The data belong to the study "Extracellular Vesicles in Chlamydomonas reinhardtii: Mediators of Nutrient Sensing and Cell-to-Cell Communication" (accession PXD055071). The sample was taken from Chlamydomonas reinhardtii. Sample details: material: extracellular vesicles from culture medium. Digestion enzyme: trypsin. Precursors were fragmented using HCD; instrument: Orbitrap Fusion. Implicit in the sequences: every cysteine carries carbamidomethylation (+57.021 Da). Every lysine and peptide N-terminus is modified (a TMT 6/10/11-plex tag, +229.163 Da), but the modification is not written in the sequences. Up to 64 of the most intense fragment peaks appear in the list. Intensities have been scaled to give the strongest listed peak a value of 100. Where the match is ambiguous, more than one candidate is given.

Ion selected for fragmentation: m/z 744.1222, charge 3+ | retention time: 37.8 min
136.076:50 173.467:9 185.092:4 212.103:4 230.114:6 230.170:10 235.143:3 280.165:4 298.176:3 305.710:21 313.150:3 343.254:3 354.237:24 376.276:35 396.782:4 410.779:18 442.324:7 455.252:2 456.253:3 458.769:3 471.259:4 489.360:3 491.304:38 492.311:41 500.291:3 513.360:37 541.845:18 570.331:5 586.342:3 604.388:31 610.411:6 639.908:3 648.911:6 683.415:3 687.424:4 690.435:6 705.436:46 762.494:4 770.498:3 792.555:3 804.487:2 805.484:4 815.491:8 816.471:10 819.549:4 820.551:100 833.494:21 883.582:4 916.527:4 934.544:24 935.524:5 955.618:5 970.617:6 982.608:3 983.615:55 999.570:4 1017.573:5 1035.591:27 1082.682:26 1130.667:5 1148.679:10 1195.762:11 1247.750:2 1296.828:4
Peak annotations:
  376.276 y1 +K
  491.304 y2 +D
  604.388 y3 +L
  705.436 y4 +T
  833.494 y5 +Q
  934.544 y6 +T
  1035.591 y7 +T
  1148.679 y8 +L
  1247.750 y9 +V
  343.254 b1 +L
  442.324 b2 +V
  513.360 b3 +A
  610.411 b4 +P
  820.551 b6 +PL
  983.615 b7 +Y
  1082.682 b8 +V
  1195.762 b9 +L
  687.424 y4-H2O
  815.491 y5-H2O
  816.471 y5-NH3
  916.527 y6-H2O
  458.769 y6-H2O++
  1017.573 y7-H2O
  1130.667 y8-H2O
  792.555 a6
  955.618 a7
  212.103 internal TQ-H2O
  230.114 internal TQ
  471.259 internal PPLY
  570.331 internal PPLYV
  683.415 internal PPLYVL
  136.076 Imm-Y
  230.170 cleaved tag
Shortlist:
* LVAPPLYVLTTQTLDK [99%]
PTMs: only the fixed ones
Monoisotopic mass: 2229.3390 Da
Precursor mass error: +2.6 ppm
Share of listed intensity explained: 73%
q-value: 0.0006
Organism: Chlamydomonas reinhardtii
Observed mass: 2229.345 Da
Order not fixed by the main ion series: P5-L6